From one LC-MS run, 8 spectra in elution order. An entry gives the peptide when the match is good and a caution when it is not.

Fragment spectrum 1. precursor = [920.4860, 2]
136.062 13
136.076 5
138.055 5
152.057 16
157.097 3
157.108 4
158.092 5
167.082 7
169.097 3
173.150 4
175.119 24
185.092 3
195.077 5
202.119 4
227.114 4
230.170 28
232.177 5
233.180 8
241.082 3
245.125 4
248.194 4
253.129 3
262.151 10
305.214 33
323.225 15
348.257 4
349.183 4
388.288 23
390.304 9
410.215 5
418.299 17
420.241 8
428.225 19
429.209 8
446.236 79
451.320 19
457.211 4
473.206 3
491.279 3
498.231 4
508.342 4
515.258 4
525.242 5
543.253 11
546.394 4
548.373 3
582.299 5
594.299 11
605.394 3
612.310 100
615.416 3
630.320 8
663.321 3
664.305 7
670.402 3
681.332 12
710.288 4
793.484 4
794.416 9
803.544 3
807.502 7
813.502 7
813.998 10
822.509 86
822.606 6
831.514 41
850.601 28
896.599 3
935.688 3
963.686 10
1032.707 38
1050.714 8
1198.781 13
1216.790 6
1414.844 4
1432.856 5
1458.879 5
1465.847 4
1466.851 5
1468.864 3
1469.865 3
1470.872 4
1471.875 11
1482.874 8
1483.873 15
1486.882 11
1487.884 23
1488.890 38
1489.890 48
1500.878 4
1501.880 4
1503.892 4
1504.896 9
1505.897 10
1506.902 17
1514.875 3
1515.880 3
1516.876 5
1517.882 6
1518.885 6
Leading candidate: (tmtpro)-LK(tmtpro)LS(ph)PS(ph)PSSR
ID confidence: near certain
Share of listed intensity explained: 35% | Order not shown by the fragments: P5-S6
Annotation: 175.119 = y(1), 262.151 = y(2), 349.183 = y(3), 446.236 = y(4), 710.288 = y(6), 418.299 = b(1), 850.601 = b(2), 963.686 = b(3), 157.108 = y(1)-H2O, 158.092 = y(1)-NH3, 245.125 = y(2)-NH3, 428.225 = y(4)-H2O, 429.209 = y(4)-NH3, 515.258 = y(5)-H3PO4, 612.310 = y(6)-H3PO4, 1032.707 = b(4)-H3PO4, 390.304 = a(1), 822.606 = a(2), 935.688 = a(3), 305.214 = intact tag

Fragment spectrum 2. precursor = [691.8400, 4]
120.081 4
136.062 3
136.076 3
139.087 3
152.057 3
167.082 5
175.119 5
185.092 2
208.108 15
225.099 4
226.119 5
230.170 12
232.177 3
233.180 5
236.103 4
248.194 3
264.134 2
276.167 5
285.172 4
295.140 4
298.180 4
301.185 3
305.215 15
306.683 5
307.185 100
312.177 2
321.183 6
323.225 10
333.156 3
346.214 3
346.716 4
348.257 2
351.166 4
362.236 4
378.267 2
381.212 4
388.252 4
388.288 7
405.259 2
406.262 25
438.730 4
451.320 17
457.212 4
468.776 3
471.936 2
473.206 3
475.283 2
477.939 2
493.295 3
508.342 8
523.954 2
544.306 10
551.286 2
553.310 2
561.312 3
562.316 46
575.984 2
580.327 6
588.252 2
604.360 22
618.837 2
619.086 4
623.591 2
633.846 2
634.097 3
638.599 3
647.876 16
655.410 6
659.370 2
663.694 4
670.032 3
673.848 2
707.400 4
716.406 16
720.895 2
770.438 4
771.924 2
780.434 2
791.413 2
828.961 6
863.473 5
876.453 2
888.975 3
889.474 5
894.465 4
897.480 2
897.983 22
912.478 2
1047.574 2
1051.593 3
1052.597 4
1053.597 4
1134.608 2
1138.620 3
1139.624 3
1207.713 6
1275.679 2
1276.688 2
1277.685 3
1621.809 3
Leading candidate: (tmtpro)-TSSPPS(ph)S(ph)PQHSPALRDFGK(tmtpro)
ID confidence: likely
Other possibilities: (tmtpro)-TSS(ph)PPSS(ph)PQHSPALRDFGK(tmtpro) (long shot)
These differ only in where the modification sits.
Organism: Mus musculus
Annotation (first sequence): 451.320 = y(1), 508.342 = y(2), 655.410 = y(3), 770.438 = y(4), 1207.713 = y(8), 604.360 = y(8)++, 647.876 = y(9)++, 716.406 = y(10)++, 477.939 = y(10)+++, 780.434 = y(11)++, 828.961 = y(12)++, 406.262 = b(1), 493.295 = b(2), 580.327 = b(3), 707.400 = y(10)-H2O++, 771.924 = y(11)-NH3++, 863.473 = y(13)-H3PO4++, 475.283 = b(2)-H2O, 562.316 = b(3)-H2O, 659.370 = b(4)-H2O, 378.267 = a(1), 553.310 = int PALRD, 120.081 = Imm-F, 305.215 = intact tag

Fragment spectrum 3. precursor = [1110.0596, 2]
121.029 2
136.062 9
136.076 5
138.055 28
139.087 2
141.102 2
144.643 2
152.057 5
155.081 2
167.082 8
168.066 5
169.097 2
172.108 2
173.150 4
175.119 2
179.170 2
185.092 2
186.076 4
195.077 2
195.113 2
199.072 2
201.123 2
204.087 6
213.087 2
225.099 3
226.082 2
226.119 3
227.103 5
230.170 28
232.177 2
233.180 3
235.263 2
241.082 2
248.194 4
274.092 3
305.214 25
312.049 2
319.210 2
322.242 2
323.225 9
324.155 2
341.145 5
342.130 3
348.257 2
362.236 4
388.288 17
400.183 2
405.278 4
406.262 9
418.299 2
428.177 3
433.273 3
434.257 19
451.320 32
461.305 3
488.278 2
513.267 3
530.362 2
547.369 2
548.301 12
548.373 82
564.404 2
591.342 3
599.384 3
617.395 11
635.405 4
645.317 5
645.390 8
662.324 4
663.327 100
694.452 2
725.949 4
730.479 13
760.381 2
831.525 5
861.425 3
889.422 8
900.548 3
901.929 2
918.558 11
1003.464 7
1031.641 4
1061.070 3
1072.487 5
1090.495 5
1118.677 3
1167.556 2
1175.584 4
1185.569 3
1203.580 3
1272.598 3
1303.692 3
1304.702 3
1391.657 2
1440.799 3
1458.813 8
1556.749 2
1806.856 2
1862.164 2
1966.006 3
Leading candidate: (tmtpro)-ENDPENSLSTLS(ph)PK(tmtpro)
ID confidence: near certain
Share of listed intensity explained: 61% | Organism: Mus musculus | Order not shown by the fragments: S9-T10, L11-S12
Annotation: 451.320 = y(1), 548.373 = y(2), 434.257 = b(1), 548.301 = b(2), 663.327 = b(3), 760.381 = b(4), 889.422 = b(5), 1003.464 = b(6), 1090.495 = b(7), 1203.580 = b(8), 1391.657 = b(10), 530.362 = y(2)-H2O, 617.395 = y(3)-H3PO4, 730.479 = y(4)-H3PO4, 831.525 = y(5)-H3PO4, 918.558 = y(6)-H3PO4, 1031.641 = y(7)-H3PO4, 1118.677 = y(8)-H3PO4, 1458.813 = y(11)-H3PO4, 645.317 = b(3)-H2O, 1072.487 = b(7)-H2O, 1185.569 = b(8)-H2O, 1272.598 = b(9)-H2O, 406.262 = a(1), 861.425 = a(5), 1175.584 = a(8), 1061.070 = precursor-H3PO4++, 185.092 = int DP-CO, 201.123 = int SL, 213.087 = int DP, 227.103 = int PE, 341.145 = int PEN, 342.130 = int DPE, 428.177 = int PENS, 305.214 = intact tag

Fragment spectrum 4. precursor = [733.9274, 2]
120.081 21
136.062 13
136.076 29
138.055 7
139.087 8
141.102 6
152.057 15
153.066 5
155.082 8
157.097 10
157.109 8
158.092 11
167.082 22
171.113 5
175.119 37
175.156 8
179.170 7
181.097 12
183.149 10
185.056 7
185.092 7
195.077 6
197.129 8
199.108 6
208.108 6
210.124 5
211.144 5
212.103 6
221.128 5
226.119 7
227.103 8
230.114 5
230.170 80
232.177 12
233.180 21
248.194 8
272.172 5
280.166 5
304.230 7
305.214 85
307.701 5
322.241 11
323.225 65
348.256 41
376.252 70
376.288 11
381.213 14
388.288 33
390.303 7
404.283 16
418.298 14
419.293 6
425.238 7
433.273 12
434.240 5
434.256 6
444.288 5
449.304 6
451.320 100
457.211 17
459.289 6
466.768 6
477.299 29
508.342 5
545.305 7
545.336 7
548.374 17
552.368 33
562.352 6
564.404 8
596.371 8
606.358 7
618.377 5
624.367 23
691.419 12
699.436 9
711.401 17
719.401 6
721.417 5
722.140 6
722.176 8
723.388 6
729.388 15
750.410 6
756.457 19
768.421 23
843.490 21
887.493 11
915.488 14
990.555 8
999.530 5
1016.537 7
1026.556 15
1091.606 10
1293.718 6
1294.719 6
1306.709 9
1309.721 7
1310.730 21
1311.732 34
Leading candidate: (tmtpro)-ATFSGFTK(tmtpro)
ID confidence: near certain
Share of listed intensity explained: 39% | Organism: Mus musculus | Order not shown by the fragments: none
Annotation: 451.320 = y(1), 552.368 = y(2), 699.436 = y(3), 756.457 = y(4), 843.490 = y(5), 990.555 = y(6), 1091.606 = y(7), 376.252 = b(1), 477.299 = b(2), 624.367 = b(3), 711.401 = b(4), 768.421 = b(5), 915.488 = b(6), 1016.537 = b(7), 459.289 = b(2)-H2O, 606.358 = b(3)-H2O, 750.410 = b(5)-H2O, 348.256 = a(1), 449.304 = a(2), 596.371 = a(3), 887.493 = a(6), 120.081 = Imm-F, 305.214 = intact tag

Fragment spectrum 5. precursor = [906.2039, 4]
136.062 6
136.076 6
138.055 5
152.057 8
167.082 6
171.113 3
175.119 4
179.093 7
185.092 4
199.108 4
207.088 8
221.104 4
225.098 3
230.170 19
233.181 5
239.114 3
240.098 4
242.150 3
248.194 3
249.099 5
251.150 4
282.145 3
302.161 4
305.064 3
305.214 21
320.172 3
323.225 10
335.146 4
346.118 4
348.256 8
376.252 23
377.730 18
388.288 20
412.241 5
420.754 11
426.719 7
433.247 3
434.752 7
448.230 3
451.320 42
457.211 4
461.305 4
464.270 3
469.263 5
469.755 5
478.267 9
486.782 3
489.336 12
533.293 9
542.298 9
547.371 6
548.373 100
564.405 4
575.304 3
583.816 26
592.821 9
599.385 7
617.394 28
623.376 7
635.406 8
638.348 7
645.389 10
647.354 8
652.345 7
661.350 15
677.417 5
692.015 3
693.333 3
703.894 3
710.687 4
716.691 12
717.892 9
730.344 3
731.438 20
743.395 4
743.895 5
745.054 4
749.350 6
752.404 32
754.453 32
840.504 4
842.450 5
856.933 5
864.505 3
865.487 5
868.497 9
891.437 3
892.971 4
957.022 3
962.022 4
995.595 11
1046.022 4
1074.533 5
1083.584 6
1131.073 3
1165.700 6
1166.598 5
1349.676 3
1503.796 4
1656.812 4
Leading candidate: (tmtpro)-AIQNHSQTHLS(ph)PTTC(cam)QGIAVLQHS(ph)PK(tmtpro)
ID confidence: near certain
Share of listed intensity explained: 67% | Organism: Mus musculus | Order not shown by the fragments: S11-Q16, I18-Q22, H23-S24
Annotation: 451.320 = y(1), 548.373 = y(2), 426.719 = y(4)++, 376.252 = b(1), 489.336 = b(2), 617.394 = b(3), 731.438 = b(4), 868.497 = b(5), 434.752 = b(5)++, 478.267 = b(6)++, 1083.584 = b(7), 542.298 = b(7)++, 592.821 = b(8)++, 661.350 = b(9)++, 717.892 = b(10)++, 730.344 = b(16)+++, 749.350 = b(17)+++, 754.453 = y(4)-H3PO4, 377.730 = y(4)-H3PO4++, 995.595 = y(6)-H3PO4, 1165.700 = y(8)-H3PO4, 962.022 = y(15)-H3PO4++, 599.385 = b(3)-H2O, 469.263 = b(6)-H2O++, 469.755 = b(6)-NH3++, 533.293 = b(7)-H2O++, 583.816 = b(8)-H2O++, 652.345 = b(9)-H2O++, 1503.796 = b(11)-H3PO4, 752.404 = b(11)-H3PO4++, 891.437 = b(13)-H2O++, 1046.022 = b(16)-H3PO4++, 1074.533 = b(17)-H3PO4++, 1131.073 = b(18)-H3PO4++, 1166.598 = b(19)-H3PO4++, 348.256 = a(1), 840.504 = a(5), 171.113 = int GI, 199.108 = int PT, 207.088 = int HS-H2O, 221.104 = int TH-H2O, 225.098 = int HS, 239.114 = int TH, 242.150 = int IQ, 251.150 = int HL, 305.064 = int HS(ph), 346.118 = int C(cam)QG, 305.214 = intact tag

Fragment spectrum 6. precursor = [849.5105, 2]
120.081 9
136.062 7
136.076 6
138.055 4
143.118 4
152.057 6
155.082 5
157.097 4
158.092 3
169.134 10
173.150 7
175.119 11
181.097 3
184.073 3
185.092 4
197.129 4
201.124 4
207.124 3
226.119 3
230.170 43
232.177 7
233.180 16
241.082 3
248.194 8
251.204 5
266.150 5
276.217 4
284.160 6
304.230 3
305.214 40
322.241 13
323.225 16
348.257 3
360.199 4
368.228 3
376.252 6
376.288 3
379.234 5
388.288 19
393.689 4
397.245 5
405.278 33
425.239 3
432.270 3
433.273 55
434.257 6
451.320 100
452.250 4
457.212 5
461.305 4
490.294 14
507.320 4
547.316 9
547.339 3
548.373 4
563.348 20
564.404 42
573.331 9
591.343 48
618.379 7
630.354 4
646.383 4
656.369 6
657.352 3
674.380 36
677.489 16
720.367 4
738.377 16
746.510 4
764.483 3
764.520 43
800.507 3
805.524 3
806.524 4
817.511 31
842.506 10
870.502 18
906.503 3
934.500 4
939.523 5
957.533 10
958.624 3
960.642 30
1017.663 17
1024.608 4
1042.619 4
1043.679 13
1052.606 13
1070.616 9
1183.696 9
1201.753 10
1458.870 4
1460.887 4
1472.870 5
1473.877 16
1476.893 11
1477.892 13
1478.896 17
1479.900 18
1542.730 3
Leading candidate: (tmtpro)-QGTM(ox)PVSLLK(tmtpro)
ID confidence: near certain
Share of listed intensity explained: 56% | Organism: Mus musculus | Order not shown by the fragments: P5-V6
Annotation: 451.320 = y(1), 564.404 = y(2), 677.489 = y(3), 764.520 = y(4), 960.642 = y(6), 433.273 = b(1), 490.294 = b(2), 591.343 = b(3), 738.377 = b(4), 934.500 = b(6), 746.510 = y(4)-H2O, 1043.679 = y(7)-CH4SO, 1201.753 = y(9)-CH4SO, 573.331 = b(3)-H2O, 674.380 = b(4)-CH4SO, 720.367 = b(4)-H2O, 870.502 = b(6)-CH4SO, 957.533 = b(7)-CH4SO, 1070.616 = b(8)-CH4SO, 1183.696 = b(9)-CH4SO, 405.278 = a(1), 563.348 = a(3), 906.503 = a(6), 817.511 = precursor-CH4SO++, 266.150 = int PVS-H2O, 284.160 = int PVS, 397.245 = int PVSL, 305.214 = intact tag

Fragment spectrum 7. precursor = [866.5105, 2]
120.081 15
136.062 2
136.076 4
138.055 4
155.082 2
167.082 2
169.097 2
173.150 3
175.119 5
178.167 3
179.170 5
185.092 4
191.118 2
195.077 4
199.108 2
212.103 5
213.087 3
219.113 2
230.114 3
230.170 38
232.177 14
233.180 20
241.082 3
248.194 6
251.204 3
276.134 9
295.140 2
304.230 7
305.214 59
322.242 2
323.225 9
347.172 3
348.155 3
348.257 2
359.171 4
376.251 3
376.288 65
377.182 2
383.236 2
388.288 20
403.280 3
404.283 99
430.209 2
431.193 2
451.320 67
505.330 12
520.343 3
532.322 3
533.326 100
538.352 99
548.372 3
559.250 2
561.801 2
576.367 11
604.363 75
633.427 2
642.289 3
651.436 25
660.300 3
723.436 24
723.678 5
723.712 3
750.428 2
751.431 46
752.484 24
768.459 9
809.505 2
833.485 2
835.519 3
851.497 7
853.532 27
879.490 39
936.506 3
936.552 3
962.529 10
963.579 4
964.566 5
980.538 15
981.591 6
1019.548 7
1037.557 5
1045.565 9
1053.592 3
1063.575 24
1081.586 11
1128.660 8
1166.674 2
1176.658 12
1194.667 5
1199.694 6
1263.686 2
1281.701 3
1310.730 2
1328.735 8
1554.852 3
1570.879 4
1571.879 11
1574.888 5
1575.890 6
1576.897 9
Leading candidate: (tmtpro)-VEAFQTTISK(tmtpro)
ID confidence: near certain
Share of listed intensity explained: 77% | Organism: Mus musculus | Order not shown by the fragments: none
Annotation: 451.320 = y(1), 538.352 = y(2), 651.436 = y(3), 752.484 = y(4), 853.532 = y(5), 981.591 = y(6), 1128.660 = y(7), 1199.694 = y(8), 1328.735 = y(9), 404.283 = b(1), 533.326 = b(2), 604.363 = b(3), 751.431 = b(4), 879.490 = b(5), 980.538 = b(6), 1081.586 = b(7), 1194.667 = b(8), 1281.701 = b(9), 520.343 = y(2)-H2O, 633.427 = y(3)-H2O, 835.519 = y(5)-H2O, 963.579 = y(6)-H2O, 964.566 = y(6)-NH3, 1310.730 = y(9)-H2O, 962.529 = b(6)-H2O, 1063.575 = b(7)-H2O, 1176.658 = b(8)-H2O, 1263.686 = b(9)-H2O, 376.288 = a(1), 505.330 = a(2), 576.367 = a(3), 723.436 = a(4), 851.497 = a(5), 1053.592 = a(7), 1166.674 = a(8), 191.118 = int AF-CO, 212.103 = int QT-H2O, 219.113 = int AF, 230.114 = int QT, 276.134 = int FQ, 347.172 = int AFQ, 348.155 = int EAF, 359.171 = int FQT-H2O, 377.182 = int FQT, 120.081 = Imm-F, 305.214 = intact tag

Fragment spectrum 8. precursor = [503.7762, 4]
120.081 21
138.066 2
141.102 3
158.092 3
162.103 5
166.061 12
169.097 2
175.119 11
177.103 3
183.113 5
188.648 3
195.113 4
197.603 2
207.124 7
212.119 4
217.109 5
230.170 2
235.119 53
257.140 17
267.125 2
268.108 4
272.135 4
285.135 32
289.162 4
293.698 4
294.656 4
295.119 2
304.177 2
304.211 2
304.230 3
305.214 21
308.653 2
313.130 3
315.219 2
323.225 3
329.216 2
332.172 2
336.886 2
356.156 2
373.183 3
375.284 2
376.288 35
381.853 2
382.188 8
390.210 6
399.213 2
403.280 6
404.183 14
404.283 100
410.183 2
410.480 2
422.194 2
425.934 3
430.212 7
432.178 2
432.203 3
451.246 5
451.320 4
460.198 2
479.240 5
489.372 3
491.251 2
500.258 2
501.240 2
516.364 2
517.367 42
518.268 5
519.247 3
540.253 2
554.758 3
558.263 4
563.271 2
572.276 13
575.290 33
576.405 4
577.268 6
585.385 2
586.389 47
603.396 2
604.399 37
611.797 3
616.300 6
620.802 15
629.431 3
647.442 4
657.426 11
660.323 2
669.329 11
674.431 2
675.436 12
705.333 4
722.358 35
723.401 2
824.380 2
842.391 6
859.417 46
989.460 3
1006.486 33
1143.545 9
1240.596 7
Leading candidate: (tmtpro)-VLSAPPHFHFGQTNR
ID confidence: near certain
Share of listed intensity explained: 83% | Organism: Mus musculus | Order not shown by the fragments: none
Annotation: 175.119 = y(1), 289.162 = y(2), 390.210 = y(3), 518.268 = y(4), 575.290 = y(5), 722.358 = y(6), 859.417 = y(7), 430.212 = y(7)++, 1006.486 = y(8), 1143.545 = y(9), 572.276 = y(9)++, 381.853 = y(9)+++, 1240.596 = y(10), 620.802 = y(10)++, 669.329 = y(11)++, 404.283 = b(1), 517.367 = b(2), 604.399 = b(3), 675.436 = b(4), 158.092 = y(1)-NH3, 272.135 = y(2)-NH3, 373.183 = y(3)-NH3, 500.258 = y(4)-H2O, 501.240 = y(4)-NH3, 558.263 = y(5)-NH3, 705.333 = y(6)-NH3, 842.391 = y(7)-NH3, 989.460 = y(8)-NH3, 563.271 = y(9)-H2O++, 611.797 = y(10)-H2O++, 660.323 = y(11)-H2O++, 586.389 = b(3)-H2O, 657.426 = b(4)-H2O, 376.288 = a(1), 489.372 = a(2), 576.405 = a(3), 647.442 = a(4), 141.102 = int AP-CO, 169.097 = int AP, 195.113 = int PP, 207.124 = int PH-CO, 235.119 = int PH, 257.140 = int HF-CO, 285.135 = int HF, 332.172 = int PPH, 382.188 = int PHF, 422.194 = int HFH, 432.203 = int FHF, 479.240 = int PPHF, 519.247 = int PHFH, 616.300 = int PPHFH, 120.081 = Imm-F, 305.214 = intact tag

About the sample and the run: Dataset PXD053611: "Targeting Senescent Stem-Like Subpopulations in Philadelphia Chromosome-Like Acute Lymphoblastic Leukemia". Organism of origin: Mus musculus. Recorded for this sample: run type: fraction series; material: leukemia cells from xenograft; health: CRLF2-rearranged Ph-like B-cell acute lymphoblastic leukemia; treatment: ruxolitinib in vivo; extract: TiO2 phosphopeptide enrichment; mixed channels: ruxolitinib 0, 3, 7, 28, 56 days in two xenograft models; fraction: 16. Digested with trypsin. Fragmentation was carried out by HCD, with Q Exactive HF as the instrument.